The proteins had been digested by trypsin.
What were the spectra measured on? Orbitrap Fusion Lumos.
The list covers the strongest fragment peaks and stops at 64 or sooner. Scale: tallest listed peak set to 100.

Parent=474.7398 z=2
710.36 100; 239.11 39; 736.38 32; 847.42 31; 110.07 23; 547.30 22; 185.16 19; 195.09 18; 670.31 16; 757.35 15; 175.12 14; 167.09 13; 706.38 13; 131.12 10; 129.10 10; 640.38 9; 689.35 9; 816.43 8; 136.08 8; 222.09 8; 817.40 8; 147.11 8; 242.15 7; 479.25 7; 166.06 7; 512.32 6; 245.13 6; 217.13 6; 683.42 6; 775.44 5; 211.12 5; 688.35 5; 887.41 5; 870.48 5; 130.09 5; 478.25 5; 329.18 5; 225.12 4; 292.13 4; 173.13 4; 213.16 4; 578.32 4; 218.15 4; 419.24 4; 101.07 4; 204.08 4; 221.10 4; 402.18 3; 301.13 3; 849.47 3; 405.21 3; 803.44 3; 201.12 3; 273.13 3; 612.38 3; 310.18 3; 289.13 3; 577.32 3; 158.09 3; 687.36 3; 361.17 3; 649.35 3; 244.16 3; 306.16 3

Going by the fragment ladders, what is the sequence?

Neutral mass 947.465 Da (precursor m/z 474.7398, 2+).

For the y series, read from the C-terminus and start from water plus a proton (19.018):
y1 175.12: +156.10 = R
y2 306.16: +131.04 = M
y3 419.24: +113.08 = L/I
y4 547.30: +128.06 = Q
y5 710.36: +163.06 = Y
y6 847.42: +137.06 = H
Step from the final y ion to the whole peptide (MH+): 101.05 = T

For the b series, read from the N-terminus and start from a proton (1.007):
b2 239.11: +238.10 = a gap, perhaps H + T
b3 402.18: +163.07 = Y

The assignment is THYQLMR, and calculation gives its mass as 947.465 Da. The mass differences alone cannot distinguish L from I.

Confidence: 99%
Annotation:
101.07  imm Q
110.07  imm H
136.08  imm Y
158.09  y1-NH3
175.12  y1
211.12  a2
221.10  b2-H2O
239.11  b2
242.15  internal-QL
273.13  internal-HY-CO
289.13  y2-NH3
292.13  internal-YQ
301.13  internal-HY
306.16  y2
402.18  b3
405.21  internal-YQL
419.24  y3
547.30  y4
710.36  y5
847.42  y6